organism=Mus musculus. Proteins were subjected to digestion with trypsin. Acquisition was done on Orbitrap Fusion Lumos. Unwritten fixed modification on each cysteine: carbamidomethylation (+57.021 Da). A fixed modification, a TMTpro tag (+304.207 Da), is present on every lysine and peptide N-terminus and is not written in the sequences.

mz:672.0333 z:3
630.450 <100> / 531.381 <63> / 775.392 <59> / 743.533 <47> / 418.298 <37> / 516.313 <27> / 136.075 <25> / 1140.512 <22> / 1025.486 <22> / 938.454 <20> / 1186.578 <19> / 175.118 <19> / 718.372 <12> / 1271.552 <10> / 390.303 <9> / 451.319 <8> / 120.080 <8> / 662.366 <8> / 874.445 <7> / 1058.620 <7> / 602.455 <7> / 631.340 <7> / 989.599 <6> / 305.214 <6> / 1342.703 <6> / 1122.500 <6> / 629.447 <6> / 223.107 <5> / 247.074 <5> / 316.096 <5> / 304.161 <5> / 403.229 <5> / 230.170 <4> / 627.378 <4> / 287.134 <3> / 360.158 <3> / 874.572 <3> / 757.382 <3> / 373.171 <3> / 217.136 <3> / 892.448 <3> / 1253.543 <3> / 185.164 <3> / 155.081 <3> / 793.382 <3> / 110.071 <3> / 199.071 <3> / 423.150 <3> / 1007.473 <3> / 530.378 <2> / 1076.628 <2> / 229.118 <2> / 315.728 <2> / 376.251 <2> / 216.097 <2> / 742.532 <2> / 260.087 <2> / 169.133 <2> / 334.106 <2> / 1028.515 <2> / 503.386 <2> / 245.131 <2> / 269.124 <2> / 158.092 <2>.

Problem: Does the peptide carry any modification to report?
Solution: Negative.

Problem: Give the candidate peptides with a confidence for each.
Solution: IIVIMDSYGSDLVER
Confidence: 0.99

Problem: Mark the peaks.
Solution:
| m/z | ion |
|---|---|
| 175.118 | y1 +R |
| 304.161 | y2 +E |
| 403.229 | y3 +V |
| 516.313 | y4 +L |
| 631.340 | y5 +D |
| 718.372 | y6 +S |
| 775.392 | y7 +G |
| 938.454 | y8 +Y |
| 1025.486 | y9 +S |
| 1140.512 | y10 +D |
| 1271.552 | y11 +M |
| 418.298 | b1 +I |
| 531.381 | b2 +I |
| 630.450 | b3 +V |
| 743.533 | b4 +I |
| 874.572 | b5 +M |
| 989.599 | b6 +D |
| 1076.628 | b7 +S |
| 158.092 | y1-NH3 |
| 287.134 | y2-NH3 |
| 757.382 | y7-H2O |
| 1007.473 | y9-H2O |
| 1122.500 | y10-H2O |
| 1253.543 | y11-H2O |
| 1058.620 | b7-H2O |
| 390.303 | a1 |
| 503.386 | a2 |
| 602.455 | a3 |
| 217.136 | int(IM-CO) |
| 229.118 | int(DL) |
| 245.131 | int(IM) |
| 247.074 | int(MD) |
| 260.087 | int(GSD) |
| 316.096 | int(MDS-H2O) |
| 334.106 | int(MDS) |
| 360.158 | int(IMD) |
| 373.171 | int(GSDL) |
| 423.150 | int(DSYG) |
| 136.075 | Y immonium |
| 305.214 | tag ion |

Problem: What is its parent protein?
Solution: Long-chain-fatty-acid--CoA ligase 1 (Acsl1, P41216), residues 224 to 238.

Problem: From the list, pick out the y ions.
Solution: y1, y2, y3, y4, y5, y6, y7, y8, y9, y10 and y11.

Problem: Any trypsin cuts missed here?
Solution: Count: 0.